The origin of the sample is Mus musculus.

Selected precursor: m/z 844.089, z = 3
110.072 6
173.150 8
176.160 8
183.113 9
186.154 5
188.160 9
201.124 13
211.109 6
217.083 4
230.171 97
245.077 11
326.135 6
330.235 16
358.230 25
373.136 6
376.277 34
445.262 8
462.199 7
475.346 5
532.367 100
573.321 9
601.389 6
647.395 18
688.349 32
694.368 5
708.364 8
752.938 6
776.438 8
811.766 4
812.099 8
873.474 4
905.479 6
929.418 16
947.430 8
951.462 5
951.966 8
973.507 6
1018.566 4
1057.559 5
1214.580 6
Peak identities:
376.277,y1 +K[+229.1629]
475.346,y2 +V
532.367,y3 +G
358.230,b1 +[+229.1629]-Q
445.262,b2 +S
573.321,b3 +Q
688.349,b4 +D
929.418,b7-H3PO4
708.364,b9-H3PO4 2+
330.235,a1
373.136,int. EEN
230.171,intact tag
Matches:
  [+229.1629]-QSQDGS[+79.9663]DK[+229.1629]EIEENGVK[+229.1629] (0.90)
Mods: a TMT 6/10/11-plex tag on the N-terminus, phosphorylation on S6, a TMT 6/10/11-plex tag on K8 and a TMT 6/10/11-plex tag on K16 | Formula: C94[13C]12H176N24[15N]3O41P | Explained intensity: 64% | Taxon: Mus musculus | Measured neutral mass: 2529.245 Da